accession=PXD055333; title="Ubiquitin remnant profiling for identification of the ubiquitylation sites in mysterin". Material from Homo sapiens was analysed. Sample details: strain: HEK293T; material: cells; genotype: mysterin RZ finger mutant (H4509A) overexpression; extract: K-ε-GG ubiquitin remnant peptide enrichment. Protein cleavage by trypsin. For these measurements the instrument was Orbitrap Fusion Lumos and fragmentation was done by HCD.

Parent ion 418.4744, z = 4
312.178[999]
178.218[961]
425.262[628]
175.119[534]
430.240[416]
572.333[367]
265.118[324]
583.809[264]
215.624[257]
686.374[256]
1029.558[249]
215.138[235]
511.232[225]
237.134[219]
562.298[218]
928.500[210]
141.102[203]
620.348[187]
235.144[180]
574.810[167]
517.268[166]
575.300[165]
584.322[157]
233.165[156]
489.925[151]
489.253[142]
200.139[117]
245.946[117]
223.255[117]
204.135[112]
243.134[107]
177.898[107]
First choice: IEYVHTK[+114.0429]NFIHR
Certainty: 65%
Not ruled out: IEYVHTK[+114.0429]NFLHR 30%
I/L variants: identical fragment masses.
Observed mass: 1669.868 Da
Fragment assignments, taking the likeliest candidate:
175.12,y1
215.14,a2
237.13,internal-VH
243.13,b2
312.18,y2
425.26,y3
572.33,y4
574.81,y8-H2O++
575.30,y8-NH3++
583.81,y8++
686.37,y5
1029.56,y7